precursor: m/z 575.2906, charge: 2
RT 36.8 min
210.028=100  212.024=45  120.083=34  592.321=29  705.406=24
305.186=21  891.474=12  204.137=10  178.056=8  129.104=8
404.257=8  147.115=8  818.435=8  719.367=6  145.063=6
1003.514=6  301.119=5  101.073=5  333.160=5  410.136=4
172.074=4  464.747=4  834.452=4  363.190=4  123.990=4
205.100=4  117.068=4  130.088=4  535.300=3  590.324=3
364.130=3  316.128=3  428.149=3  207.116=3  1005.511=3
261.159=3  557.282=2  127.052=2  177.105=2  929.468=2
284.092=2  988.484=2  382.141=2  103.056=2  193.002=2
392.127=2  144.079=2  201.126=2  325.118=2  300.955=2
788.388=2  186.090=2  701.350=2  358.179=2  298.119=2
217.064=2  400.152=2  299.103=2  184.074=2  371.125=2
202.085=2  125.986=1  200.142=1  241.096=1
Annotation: y1+ (147.115), y2+ (204.137), y3+ (305.186), y4+ (404.257), y5+ (535.300), y6+ (592.321), y7+ (705.406), y8+ (834.452), y9+ (891.474), y10+ (1005.511), b2+ (145.063), b4+ (316.128), y1-H2O+ (129.104), y1-NH3+ (130.088), y10-NH3+ (988.484), b2-H2O+ (127.052), b3-H2O+ (241.096), b4-H2O+ (298.119), b4-NH3+ (299.103), b5-NH3+ (428.149), a2+ (117.068), int. NGE (301.119)
Suggested sequence: GSNGELGMVTGK
Confidence: 99%
Molecular formula: C46H80N14O18S
Theoretical neutral mass: 1148.5496 Da
Precursor error: +14.8 ppm
Explained intensity: 36%
Backbone bonds with an ion: 10 of 11
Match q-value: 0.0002
Measured neutral mass: 1148.567 Da
Order not fixed by the main ion series: G1-S2
Looks chimeric with: FGQVENITDK, 2+, precursor 575.80. Ions: b2+ (205.100), b3+ (333.160), y3+ (363.190), y5+ (590.324), y6+ (719.367), y7+ (818.435), y9+ (1003.514)

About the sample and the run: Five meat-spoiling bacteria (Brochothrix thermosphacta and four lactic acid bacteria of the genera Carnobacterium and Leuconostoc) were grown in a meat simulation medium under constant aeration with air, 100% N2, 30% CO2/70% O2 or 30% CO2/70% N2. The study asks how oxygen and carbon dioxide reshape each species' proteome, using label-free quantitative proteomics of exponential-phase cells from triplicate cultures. The sample: material: bacterial cells; medium: meat simulation medium; time: exponential growth phase. The proteins were cleaved with trypsin. Peptides were fragmented with HCD and the spectra were recorded on Q Exactive HF-X.